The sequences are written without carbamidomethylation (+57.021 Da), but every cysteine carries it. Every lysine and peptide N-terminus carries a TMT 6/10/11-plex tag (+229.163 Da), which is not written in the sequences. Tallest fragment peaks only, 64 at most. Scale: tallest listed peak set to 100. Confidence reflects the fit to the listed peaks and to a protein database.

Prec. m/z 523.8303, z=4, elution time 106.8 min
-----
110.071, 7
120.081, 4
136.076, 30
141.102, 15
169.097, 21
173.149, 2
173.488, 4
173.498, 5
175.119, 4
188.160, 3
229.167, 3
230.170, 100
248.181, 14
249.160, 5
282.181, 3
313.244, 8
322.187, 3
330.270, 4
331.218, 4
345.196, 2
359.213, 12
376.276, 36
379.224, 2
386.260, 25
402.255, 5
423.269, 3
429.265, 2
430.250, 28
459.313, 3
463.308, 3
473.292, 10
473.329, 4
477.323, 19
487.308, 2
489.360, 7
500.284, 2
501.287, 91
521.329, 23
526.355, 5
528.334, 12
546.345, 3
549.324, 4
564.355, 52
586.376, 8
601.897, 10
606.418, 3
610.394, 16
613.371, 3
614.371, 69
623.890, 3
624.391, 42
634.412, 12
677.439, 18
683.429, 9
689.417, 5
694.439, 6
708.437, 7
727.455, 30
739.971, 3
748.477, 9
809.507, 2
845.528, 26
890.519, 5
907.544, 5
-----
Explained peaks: y1 (376.276), y2 (477.323), y3 (564.355), y4 (677.439), y5 (748.477), y6 (845.528), y6^2 (423.269), y7^2 (601.897), y8^2 (683.429), y9^2 (739.971), b1 (359.213), b2 (430.250), b3 (501.287), b4 (614.371), b5 (727.455), b6 (890.519), b7^2 (624.391), b9^2 (708.437), y2-H2O (459.313), y3-H2O (546.345), a1 (331.218), a2 (402.255), a3 (473.292), a4 (586.376), PA-CO internal (141.102), PA internal (169.097), PAI internal (282.181), YK internal (521.329), KPA internal (526.355), LYK internal (634.412), YKPA internal (689.417), imm Y (136.076), whole tag (230.170)
Best candidate: EAAILYKPAISTK (prob. 0.99)
Mods: only the fixed ones
Elemental formula: C89[13C]12H169N18[15N]3O25
Precursor mass error: +0.4 ppm

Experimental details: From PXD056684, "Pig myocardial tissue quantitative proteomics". organism=Sus scrofa domesticus. The sample: strain: Large White; material: myocardial tissue. Protein cleavage by trypsin. Instrument = Orbitrap Fusion; fragmentation = HCD.